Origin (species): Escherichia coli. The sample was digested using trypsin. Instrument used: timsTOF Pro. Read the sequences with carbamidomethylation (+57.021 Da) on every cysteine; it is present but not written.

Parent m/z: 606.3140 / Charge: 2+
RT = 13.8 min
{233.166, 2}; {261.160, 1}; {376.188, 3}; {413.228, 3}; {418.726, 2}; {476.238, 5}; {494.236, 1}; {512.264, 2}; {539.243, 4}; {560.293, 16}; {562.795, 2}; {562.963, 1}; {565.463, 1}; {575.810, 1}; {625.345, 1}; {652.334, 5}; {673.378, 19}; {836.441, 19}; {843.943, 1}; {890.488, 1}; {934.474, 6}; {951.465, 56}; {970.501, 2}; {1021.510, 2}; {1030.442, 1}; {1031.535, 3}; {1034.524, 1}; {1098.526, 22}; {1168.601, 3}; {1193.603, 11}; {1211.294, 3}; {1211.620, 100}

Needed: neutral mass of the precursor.
1210.613 Da; that is (m/z − 1.00728) times 2.

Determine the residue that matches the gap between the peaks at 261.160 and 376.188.
Between the peaks lies a gap of 115.028, matching aspartate (D), for which the residue mass is 115.027.

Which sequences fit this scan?
LFDYLFTHR
Assignment confidence: very high

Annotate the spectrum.
233.166 is a2, 261.160 is b2, 376.188 is b3, 413.228 is y3, 418.726 is y6^2+, 476.238 is y7^2+, 539.243 is b4, 560.293 is y4, 652.334 is b5, 673.378 is y5, 836.441 is y6, 951.465 is y7, 1098.526 is y8, 1211.620 is parent